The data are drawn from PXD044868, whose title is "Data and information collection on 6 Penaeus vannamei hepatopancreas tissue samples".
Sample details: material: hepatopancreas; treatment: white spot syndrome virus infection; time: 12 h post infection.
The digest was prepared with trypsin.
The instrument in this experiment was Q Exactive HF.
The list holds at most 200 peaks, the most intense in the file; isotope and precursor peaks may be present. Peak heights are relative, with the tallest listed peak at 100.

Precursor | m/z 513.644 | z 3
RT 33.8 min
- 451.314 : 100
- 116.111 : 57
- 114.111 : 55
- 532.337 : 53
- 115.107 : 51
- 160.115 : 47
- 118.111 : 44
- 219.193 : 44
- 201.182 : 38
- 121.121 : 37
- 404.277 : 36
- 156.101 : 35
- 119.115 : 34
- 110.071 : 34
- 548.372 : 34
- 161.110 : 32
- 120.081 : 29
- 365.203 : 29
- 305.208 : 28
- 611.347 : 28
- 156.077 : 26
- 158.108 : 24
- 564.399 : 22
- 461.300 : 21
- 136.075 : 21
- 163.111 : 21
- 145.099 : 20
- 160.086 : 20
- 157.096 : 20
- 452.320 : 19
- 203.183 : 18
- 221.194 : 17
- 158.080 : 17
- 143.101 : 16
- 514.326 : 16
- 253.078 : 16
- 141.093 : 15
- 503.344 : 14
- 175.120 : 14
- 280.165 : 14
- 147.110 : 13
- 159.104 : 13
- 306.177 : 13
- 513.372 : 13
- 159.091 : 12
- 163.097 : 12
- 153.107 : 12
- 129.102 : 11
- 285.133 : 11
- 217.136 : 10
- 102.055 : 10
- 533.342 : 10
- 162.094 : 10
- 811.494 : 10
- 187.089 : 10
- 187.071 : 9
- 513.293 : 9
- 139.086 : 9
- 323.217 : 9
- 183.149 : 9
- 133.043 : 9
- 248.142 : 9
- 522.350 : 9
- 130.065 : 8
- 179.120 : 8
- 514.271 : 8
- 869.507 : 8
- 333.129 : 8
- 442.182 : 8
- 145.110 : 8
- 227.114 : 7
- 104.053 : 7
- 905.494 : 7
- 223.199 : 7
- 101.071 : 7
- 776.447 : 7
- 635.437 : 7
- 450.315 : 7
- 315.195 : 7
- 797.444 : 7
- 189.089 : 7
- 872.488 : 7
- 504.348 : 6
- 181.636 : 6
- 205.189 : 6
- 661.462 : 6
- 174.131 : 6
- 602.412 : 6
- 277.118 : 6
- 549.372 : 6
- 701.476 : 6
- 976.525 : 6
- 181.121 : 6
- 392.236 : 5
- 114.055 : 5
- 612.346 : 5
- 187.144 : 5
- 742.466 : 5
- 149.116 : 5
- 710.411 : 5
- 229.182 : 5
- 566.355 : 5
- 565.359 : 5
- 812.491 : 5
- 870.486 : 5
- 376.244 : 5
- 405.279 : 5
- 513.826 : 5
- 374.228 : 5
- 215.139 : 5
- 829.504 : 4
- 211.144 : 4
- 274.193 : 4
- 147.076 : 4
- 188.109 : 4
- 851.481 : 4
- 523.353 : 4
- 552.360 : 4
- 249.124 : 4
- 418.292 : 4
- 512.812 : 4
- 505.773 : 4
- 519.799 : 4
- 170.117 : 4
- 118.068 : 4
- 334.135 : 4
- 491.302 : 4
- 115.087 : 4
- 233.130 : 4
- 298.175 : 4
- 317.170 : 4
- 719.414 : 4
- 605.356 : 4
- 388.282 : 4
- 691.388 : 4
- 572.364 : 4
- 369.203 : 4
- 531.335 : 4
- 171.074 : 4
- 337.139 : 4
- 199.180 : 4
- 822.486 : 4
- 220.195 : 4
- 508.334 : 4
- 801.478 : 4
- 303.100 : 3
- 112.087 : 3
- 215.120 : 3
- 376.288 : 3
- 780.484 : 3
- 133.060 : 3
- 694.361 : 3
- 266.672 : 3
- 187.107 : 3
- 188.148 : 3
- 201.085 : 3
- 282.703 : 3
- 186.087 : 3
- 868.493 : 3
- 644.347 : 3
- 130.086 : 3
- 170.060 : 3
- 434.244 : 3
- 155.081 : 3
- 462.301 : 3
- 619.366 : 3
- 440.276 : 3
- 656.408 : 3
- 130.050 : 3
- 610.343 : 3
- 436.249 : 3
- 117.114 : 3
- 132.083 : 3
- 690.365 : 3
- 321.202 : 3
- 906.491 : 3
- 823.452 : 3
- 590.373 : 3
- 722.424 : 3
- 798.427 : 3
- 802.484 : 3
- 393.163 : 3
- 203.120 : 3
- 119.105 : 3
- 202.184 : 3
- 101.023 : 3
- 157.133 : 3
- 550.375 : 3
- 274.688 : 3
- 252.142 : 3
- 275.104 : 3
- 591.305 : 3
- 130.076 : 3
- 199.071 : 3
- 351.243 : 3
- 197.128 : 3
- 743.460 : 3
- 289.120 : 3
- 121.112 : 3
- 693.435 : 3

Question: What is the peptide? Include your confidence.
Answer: {"(itraq8)-VGAPLSVC(cam)K(itraq8)": 0.99}

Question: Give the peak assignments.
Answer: reporter ion (114.111); reporter ion (115.107); reporter ion (116.111); reporter ion (117.114); reporter ion (118.111); reporter ion (119.105); reporter ion (119.115); reporter ion (121.112); reporter ion (121.121); imm(C(cam)) (133.043); int(PLS-H2O) (280.165); int(PLS) (298.175); cleaved tag (305.208); y2²⁺ (306.177); a1 (376.288); b1 (404.277); b1+i (405.279); y1 (451.314); y1+i (452.320); b2 (461.300); b2+i (462.301); b3 (532.337); b3+i (533.342); y2 (611.347); y2+i (612.346); y3 (710.411); b5 (742.466); y4 (797.444); b6-H2O (811.494); b6-H2O+i (812.491); b6 (829.504)

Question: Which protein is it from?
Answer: long-chain-fatty-acid--CoA ligase (C7M84_021341, A0A3R7PWQ1), residues 436 to 444.